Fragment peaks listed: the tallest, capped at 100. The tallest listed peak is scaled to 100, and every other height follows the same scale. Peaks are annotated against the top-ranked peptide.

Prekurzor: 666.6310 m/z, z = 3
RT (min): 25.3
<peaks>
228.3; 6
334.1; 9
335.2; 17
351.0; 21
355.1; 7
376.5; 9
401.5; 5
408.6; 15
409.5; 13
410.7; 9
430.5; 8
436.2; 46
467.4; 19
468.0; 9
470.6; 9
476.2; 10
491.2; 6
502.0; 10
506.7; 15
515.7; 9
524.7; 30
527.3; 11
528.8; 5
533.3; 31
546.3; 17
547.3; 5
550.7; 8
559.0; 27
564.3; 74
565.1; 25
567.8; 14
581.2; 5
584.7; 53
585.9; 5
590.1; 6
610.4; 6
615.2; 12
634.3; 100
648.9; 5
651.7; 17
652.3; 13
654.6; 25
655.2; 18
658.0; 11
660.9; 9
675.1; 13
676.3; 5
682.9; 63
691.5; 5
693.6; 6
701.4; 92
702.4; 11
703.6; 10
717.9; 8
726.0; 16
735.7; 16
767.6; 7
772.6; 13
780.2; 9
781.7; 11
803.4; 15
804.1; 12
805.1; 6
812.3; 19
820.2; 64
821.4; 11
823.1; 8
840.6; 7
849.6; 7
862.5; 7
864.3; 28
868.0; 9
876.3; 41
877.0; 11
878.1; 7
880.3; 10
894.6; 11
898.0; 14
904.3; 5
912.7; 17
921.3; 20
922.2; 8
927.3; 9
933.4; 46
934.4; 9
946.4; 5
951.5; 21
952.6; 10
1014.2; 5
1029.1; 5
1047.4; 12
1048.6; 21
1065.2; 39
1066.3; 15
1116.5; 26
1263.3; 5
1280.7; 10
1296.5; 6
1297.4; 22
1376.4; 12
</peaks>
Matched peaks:
634.3 b3
701.4 y5
564.3 y4
820.2 b4 or y12²⁺
682.9 y10²⁺
436.2 y3
933.4 b5
1065.2 y8
533.3 y8²⁺
864.3 y6
559.0 b7-H2O²⁺
565.1 y4 iso1
1297.4 b8
951.5 y7
467.4 y7-H2O²⁺ or b5²⁺
335.2 y2
912.7 b12²⁺
546.3 y4-H2O
1066.3 y8 iso1
567.8 b7²⁺
1047.4 b6
702.4 y5 iso1
781.7 b10²⁺
476.2 y7²⁺
952.6 y7 iso1
934.4 b5 iso1
660.9 parent-H2O³⁺
717.9 b9²⁺
491.2 a2
590.1 y9²⁺
547.3 y4-H2O iso1
Call: (tmt)-EC(cam)DWLNSYHQTC(cam)R
ID confidence: very high
Next best: none
Precursor mass error: -0.5 ppm | Cleavages seen: 10 of 12 | Organism: Mus musculus | Observed mass: 1996.871 Da

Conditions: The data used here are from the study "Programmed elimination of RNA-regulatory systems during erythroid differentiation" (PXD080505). The study covers Homo sapiens and Mus musculus. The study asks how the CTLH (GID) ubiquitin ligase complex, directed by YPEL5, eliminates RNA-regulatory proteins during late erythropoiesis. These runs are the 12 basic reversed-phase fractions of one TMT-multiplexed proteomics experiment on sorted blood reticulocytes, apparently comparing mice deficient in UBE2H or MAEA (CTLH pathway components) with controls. The sample: material: sorted blood reticulocytes; method: TMT multiplexed, SPS-MS3 with FAIMS; fraction: BPRP fraction 01. Enzyme used for proteolysis: trypsin. Ions fragmented via CID. MS2 resolution: low (0.5 m/z tolerance).